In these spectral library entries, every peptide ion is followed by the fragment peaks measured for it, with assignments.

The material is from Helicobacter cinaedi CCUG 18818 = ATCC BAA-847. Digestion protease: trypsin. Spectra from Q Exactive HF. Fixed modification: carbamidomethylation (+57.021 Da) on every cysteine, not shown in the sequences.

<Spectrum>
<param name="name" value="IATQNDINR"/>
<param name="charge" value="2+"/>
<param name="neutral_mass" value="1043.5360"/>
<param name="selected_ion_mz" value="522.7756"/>
<m_z>631.314 860.423 759.376 931.462 157.133 185.128 402.244 517.274 230.112 304.031 215.276 303.997 446.026 860.584 675.930 914.623 343.502 349.186 289.161 215.297 323.090 162.794 108.448 112.957</m_z>
<ab>100 90 43 42 39 39 34 33 30 26 24 21 19 18 18 18 17 16 16 16 15 14 10 10</ab>
<ion>"y5" "y7" "y6" "y8" "a2" "b2" "y3" "y4" "int. TQ" "" "" "" "" "" "" "" "" "" "y2" "" "" "" "" ""</ion>
</Spectrum>
P(correct): 99%

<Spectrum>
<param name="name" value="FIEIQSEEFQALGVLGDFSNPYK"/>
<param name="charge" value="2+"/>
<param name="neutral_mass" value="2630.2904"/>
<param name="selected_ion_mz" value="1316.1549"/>
<m_z>390.202 1197.597 233.165 407.228 261.160 1196.593 1040.504 927.421 755.373 1381.712 1310.681 1380.717 1309.676 521.270 608.304 503.285 120.081 243.133 304.034 353.182 371.191 1656.844 225.123 215.139 233.129 459.225 147.113 1492.785 242.150 475.292 1509.762 588.267 1140.582 1139.553 587.272 863.384 310.177 1508.772 871.405 870.395</m_z>
<ab>100 71 68 68 67 56 54 51 43 34 32 32 25 22 21 21 20 19 17 17 17 16 15 14 13 13 13 13 13 12 12 12 12 11 11 11 10 10 10 10</ab>
<ion>"b3" "y11 isotope" "a2" "y3" "b2" "y11" "y9" "y8" "y6" "y13 isotope" "y12 isotope" "y13" "y12" "y4" "y5" "b4" "imm(F)" "int. IE" "" "int. EIQ-18" "int. EIQ" "" "int. IE-18" "int. IE-28" "" "" "y1" "" "int. IQ" "a4" "" "" "" "" "" "" "y2" "y14" "y7 isotope" "y7"</ion>
</Spectrum>
P(correct): 99%